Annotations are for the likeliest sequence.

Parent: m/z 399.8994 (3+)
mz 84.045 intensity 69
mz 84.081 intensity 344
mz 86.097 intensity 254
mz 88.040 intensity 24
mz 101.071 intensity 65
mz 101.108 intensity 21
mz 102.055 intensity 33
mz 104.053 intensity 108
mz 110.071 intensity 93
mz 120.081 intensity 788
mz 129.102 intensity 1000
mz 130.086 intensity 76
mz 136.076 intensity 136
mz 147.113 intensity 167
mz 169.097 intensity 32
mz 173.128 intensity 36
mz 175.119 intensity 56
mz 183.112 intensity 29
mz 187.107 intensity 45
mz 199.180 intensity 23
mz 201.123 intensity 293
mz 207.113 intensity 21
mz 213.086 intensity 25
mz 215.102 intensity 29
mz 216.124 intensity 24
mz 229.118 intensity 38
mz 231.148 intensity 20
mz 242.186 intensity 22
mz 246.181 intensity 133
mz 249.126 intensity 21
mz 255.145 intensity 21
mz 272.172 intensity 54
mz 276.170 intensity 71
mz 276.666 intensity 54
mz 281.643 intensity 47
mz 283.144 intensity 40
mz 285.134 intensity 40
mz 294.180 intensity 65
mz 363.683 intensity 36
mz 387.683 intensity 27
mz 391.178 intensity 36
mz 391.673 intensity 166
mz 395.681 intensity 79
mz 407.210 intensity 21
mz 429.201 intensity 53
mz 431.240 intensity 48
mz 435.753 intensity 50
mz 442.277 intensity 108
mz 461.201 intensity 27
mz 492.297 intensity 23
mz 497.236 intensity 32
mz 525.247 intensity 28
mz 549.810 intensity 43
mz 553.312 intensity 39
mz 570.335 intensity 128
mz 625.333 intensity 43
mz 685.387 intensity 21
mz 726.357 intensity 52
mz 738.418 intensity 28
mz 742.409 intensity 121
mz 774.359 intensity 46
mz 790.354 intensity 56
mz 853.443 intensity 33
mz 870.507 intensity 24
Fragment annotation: y1 +K = 147.113, y2 +V = 246.181, y6 = 685.387, y7 +G = 742.409, y8 +K = 870.507, y8^2+ = 435.753, y9^2+ +L = 492.297, y10^2+ +D = 549.810, b2 +VD = 215.102, b7 = 738.418, y1-18 = 129.102, y1-17 = 130.086, a2 = 187.107, immonium Q-17 = 84.045, immonium K-17 = 84.081, immonium L/I = 86.097, immonium D = 88.040, immonium Q = 101.071, immonium K = 101.108
Suggested sequence: VDLKGPQVDVK
Confidence: 99%
Molecular formula: C53H92N14O17
Theoretical neutral mass: 1196.6765 Da
Bond coverage: 8 of 10
Source protein: Protein AHNAK2 (AHNAK2, Q8IVF2)
Residues: 4559-4569
Taxon: Homo sapiens
Stretches of unproven order: P6-Q7, V8-D9

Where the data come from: Species in the dataset: Homo sapiens and Mus musculus. Digestion enzyme: trypsin. The experiment used Q Exactive as its mass spectrometer.